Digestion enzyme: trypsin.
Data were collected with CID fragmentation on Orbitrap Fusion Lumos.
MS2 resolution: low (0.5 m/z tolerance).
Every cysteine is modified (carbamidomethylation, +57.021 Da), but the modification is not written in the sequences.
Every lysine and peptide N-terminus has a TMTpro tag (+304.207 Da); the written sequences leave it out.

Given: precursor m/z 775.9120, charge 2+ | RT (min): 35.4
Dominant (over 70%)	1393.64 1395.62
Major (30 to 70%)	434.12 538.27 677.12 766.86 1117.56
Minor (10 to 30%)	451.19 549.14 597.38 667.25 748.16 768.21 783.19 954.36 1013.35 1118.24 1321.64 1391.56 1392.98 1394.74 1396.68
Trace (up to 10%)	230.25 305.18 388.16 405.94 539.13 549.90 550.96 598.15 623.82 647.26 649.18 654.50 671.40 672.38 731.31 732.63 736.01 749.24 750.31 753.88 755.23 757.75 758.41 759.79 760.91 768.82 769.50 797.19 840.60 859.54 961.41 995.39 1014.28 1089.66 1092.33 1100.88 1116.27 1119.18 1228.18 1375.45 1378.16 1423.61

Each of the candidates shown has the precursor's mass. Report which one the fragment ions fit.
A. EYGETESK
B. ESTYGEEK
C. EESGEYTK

A, which is EYGETESK. Looking at matched b and y ions, we get 12 for A, 5 for B and 4 for C.

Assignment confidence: 0.99
Fragment matches:
y7: 1117.56
y2: 538.27
precursor-H2O 2+: 766.86
b1: 434.12
y6: 954.36
b4: 783.19
b6: 1013.35
y4: 768.21
b2: 597.38
y1: 451.19
y3: 667.25
a4: 755.23
y2 M+1: 539.13
b6-H2O: 995.39
y3-H2O: 649.18
b6 M+1: 1014.28